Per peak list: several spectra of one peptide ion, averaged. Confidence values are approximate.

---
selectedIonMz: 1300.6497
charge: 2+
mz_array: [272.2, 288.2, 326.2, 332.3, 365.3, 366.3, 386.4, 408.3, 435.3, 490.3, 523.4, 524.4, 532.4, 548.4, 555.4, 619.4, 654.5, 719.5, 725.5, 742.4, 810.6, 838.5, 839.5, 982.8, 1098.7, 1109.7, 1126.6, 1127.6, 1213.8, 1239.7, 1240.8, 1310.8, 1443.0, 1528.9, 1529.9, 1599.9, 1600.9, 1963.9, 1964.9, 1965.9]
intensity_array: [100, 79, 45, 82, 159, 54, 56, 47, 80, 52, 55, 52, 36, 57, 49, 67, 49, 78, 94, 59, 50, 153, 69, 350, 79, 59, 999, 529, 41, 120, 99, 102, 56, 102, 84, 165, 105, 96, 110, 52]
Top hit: AFLASM(ox)PPAVASMALPPVDMSDLPR (prob. 90%)
Formula: C115H186N28O34S3; Cleavages seen: 9 of 24; Residues the ladder does not order: A1-L3, A4-S5, P7-V10, S12-M13, P16-L23, P24-R25
Fragment matches: y2 = 272.2, b3 = 332.3, b4-NH3 = 386.4, b5 = 490.3, b6-H2O = 619.4, y19²⁺ = 982.8, y10-NH3 = 1109.7, y10 = 1126.6, y10 M+1 = 1127.6, y11 = 1239.7, y11 M+1 = 1240.8, y12 = 1310.8, y14 = 1528.9, y14 M+1 = 1529.9, y15 = 1599.9, y15 M+1 = 1600.9

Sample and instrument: Sample origin: Zea mays. Fragmentation was done with HCD. Fragment masses are of low resolution, good to about 0.5 m/z.